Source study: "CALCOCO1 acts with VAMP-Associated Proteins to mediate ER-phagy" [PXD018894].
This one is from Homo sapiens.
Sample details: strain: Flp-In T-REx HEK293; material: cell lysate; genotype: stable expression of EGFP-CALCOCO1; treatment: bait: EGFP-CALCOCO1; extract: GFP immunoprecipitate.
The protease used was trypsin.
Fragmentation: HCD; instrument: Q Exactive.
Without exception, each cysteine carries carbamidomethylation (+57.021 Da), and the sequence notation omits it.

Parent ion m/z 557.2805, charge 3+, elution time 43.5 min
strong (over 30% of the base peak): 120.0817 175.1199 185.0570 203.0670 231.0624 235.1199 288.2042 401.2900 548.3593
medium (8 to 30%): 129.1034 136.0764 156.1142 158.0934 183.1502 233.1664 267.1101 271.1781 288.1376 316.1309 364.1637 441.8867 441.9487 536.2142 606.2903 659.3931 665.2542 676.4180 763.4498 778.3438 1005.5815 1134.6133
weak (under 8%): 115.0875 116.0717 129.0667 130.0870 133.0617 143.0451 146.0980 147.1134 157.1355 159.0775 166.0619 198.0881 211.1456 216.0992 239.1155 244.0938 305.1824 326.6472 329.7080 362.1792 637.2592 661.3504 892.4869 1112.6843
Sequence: DDAPHELESQFILR
Probability: 99%
Molecular formula: C73H112N20O25
Theoretical neutral mass: 1668.8107 Da
Bonds covered: 10 of 13
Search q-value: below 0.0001
Species: Homo sapiens
Order taken from the database: A3-H5
Ions assigned:
120.08 → immonium F
158.09 → y1-NH3
175.12 → y1
198.09 → internal SQ-H2O
203.07 → a2
216.10 → internal SQ
231.06 → b2
235.12 → internal PH
239.12 → internal HE-CO
267.11 → internal HE
271.18 → y2-NH3
288.20 → y2
364.16 → internal PHE
401.29 → y3
536.21 → b5
548.36 → y4
606.29 → internal PHELE
637.26 → a6
659.39 → y5-NH3
665.25 → b6
676.42 → y5
763.45 → y6
778.34 → b7
892.49 → y7
1005.58 → y8
1134.61 → y9